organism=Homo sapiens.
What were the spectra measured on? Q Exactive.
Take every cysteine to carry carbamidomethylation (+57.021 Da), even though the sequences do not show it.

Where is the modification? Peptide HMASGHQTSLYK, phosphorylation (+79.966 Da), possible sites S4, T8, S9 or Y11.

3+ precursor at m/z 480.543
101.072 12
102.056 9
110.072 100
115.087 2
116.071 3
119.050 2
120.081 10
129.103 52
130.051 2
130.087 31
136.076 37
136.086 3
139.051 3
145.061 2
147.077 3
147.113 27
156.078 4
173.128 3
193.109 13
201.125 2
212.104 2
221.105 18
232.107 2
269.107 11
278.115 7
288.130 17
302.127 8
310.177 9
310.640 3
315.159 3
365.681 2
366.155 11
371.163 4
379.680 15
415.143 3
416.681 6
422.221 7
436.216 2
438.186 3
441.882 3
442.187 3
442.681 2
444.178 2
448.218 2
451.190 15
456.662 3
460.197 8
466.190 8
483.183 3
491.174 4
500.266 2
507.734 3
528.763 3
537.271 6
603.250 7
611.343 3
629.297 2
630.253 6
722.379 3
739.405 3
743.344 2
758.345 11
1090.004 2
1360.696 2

The site is S4: HMAS(+79.97)GHQTSLYK. With the modification on S4 there is a fit to b7^2+ at 415.143, y5 at 611.343 and y6 at 739.405; with it on T8 there is not. Compatible with b7^2+ at 415.143, y5 at 611.343 and y6 at 739.405: S4. Not compatible: S9. y2 at 310.177, b7^2+ at 415.143 and y5 at 611.343: consistent with S4, not with Y11.

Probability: 0.99
Labelled peaks: 147.11: y1 | 310.18: y2 | 611.34: y5 | 739.41: y6 | 269.11: b2 | 415.14: b7^2+ | 129.10: y1-H2O | 130.09: y1-NH3 | 147.08: y2-NH3^2+ | 722.38: y6-NH3 | 537.27: y10-H3PO4^2+ | 466.19: b5-H3PO4 | 603.25: b6-H3PO4 | 302.13: b6-H3PO4^2+ | 366.16: b7-H3PO4^2+ | 416.68: b8-H3PO4^2+ | 456.66: b8-H2O^2+ | 460.20: b9-H3PO4^2+ | 173.13: SL-CO internal | 201.13: SL internal | 101.07: imm(Q) | 110.07: imm(H) | 136.08: imm(Y)